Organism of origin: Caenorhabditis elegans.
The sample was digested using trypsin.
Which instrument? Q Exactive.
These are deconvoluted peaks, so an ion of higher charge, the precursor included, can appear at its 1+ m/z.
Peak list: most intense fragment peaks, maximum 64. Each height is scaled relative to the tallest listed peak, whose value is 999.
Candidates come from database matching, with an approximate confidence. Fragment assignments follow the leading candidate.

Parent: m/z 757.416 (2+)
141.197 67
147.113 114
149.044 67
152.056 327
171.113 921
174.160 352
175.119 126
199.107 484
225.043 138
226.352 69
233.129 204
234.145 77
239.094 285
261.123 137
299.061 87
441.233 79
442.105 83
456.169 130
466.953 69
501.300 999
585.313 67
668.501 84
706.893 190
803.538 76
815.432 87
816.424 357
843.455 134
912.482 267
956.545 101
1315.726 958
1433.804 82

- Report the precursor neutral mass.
  Applying (m/z − 1.00728) × 2 yields 1512.817 Da.

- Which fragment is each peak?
  147.113 y1 +K, 234.145 y2 +S, 501.300 y5 +PAV, 843.455 y8 +NLD, 956.545 y9 +I, 1315.726 y12 +PYV, 706.893 y13++ +P, 199.107 b2 +TP, 171.113 a2, 233.129 int(PY-CO), 261.123 int(PY)

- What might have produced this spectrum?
  #1 TPPYVINLDPAVSK (confidence 99%)

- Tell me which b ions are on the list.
  b2.